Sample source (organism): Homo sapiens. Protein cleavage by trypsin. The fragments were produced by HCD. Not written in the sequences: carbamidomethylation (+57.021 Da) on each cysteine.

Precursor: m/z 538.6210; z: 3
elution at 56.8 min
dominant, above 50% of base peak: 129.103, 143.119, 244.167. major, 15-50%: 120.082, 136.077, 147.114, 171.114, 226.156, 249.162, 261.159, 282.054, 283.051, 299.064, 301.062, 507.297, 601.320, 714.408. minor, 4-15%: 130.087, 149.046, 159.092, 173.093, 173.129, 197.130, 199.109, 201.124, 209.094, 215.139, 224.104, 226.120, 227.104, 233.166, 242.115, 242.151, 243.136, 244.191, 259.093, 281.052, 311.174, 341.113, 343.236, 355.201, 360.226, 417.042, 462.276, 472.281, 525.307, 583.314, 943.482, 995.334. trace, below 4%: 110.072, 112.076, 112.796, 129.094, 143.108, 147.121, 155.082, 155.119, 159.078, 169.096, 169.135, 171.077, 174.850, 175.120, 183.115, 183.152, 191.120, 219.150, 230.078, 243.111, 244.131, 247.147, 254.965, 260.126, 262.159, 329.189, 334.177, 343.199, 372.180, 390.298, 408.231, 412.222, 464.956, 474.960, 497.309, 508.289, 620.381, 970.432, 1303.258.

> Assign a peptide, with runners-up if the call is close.
1. GLATSLQNDLQ[+0.9840]EVPK: 99%

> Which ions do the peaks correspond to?
147.114 = y1+ +K, 244.167 = y2+ +P, 343.236 = y3+ +V, 472.281 = y4+ +E, 601.320 = y5+ +Q[+0.9840], 714.408 = y6+ +L, 943.482 = y8+ +ND, 171.114 = b2+ +GL, 242.151 = b3+ +A, 343.199 = b4+ +T, 129.103 = y1-H2O+, 130.087 = y1-NH3+, 226.156 = y2-H2O+, 583.314 = y5-H2O+, 412.222 = b5-H2O+, 525.307 = b6-H2O+, 143.119 = a2+, 242.115 = ATS-H2O internal, 260.126 = ATS internal, 372.180 = LQ[+0.9840]E internal

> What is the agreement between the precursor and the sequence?
From the calculated m/z, 538.6175, an error of +6.4 ppm follows.